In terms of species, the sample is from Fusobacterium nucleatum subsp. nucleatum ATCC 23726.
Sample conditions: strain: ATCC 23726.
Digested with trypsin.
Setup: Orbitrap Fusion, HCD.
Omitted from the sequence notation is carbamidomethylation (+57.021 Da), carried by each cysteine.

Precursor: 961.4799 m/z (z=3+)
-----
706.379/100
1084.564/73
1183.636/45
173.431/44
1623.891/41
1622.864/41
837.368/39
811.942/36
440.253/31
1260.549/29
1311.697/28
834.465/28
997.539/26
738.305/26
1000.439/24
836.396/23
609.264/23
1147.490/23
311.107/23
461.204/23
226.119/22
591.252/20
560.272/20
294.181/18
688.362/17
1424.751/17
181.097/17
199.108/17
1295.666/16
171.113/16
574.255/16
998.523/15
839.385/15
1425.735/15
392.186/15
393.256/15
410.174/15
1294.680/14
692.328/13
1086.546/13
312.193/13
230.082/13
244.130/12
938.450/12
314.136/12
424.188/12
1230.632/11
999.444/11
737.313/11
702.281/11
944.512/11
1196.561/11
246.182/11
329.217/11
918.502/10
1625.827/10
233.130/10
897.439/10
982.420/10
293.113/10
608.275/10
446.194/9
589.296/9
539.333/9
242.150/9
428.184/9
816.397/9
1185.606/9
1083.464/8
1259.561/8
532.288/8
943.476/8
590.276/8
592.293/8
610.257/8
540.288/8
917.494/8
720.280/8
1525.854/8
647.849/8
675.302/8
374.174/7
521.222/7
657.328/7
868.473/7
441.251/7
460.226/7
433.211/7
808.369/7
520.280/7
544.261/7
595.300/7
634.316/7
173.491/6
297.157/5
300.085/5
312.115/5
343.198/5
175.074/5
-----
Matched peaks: internal-PT-CO (171.113), a2 (175.074), internal-PT-H2O (181.097), internal-PT (199.108), internal-LQ (242.150), internal-N[+0.9840]K (244.130), y2 (246.182), internal-YE (293.113), internal-LPT-H2O (294.181), b3-H2O (300.085), internal-YM[+15.9949] (311.107), internal-LPT (312.193), internal-PTD (314.136), internal-TLQ (343.198), internal-YEV-H2O (374.174), internal-YEV (392.186), y3 (393.256), b7-H2O²⁺ (410.174), internal-YM[+15.9949]L (424.188), b4-H2O (428.184), internal-PTLQ (440.253), b4 (446.194), internal-PTDF (461.204), internal-KYEV (520.280), internal-PTDFV (560.272), b5-H2O (591.252), y5-NH3 (592.293), b5 (609.264), y11-NH3²⁺ (647.849), y6-H2O (688.362), y6 (706.379), b6-H2O (720.280), b6 (738.305), y14²⁺ (811.942), y7 (834.465), b7 (837.368), y15²⁺ (868.473), b8-H2O (982.420), y8 (997.539), b8 (1000.439), b9-CH4SO (1083.464), y9 (1084.564), y10 (1183.636), b10 (1260.549), y11-NH3 (1294.680), y11 (1311.697), y12 (1424.751), y13 (1525.854), y14 (1622.864)
Peptide: DSN[+0.9840]KYEVYM[+15.9949]LPTLQVSYKPTDFVK, probability 0.95
Modifications: deamidation on N3 and oxidation on M9; Formula: C132H200N28O42S; Precursor mass error: +2.9 ppm; Explained intensity: 62%; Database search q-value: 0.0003; Protein: Major outer membrane protein (HMPREF0397_1003, D5RCR8); Protein's organism: Fusobacterium nucleatum; Observed mass: 2881.418 Da; Order not shown by the fragments: D1-K4, P19-D21, V23-K24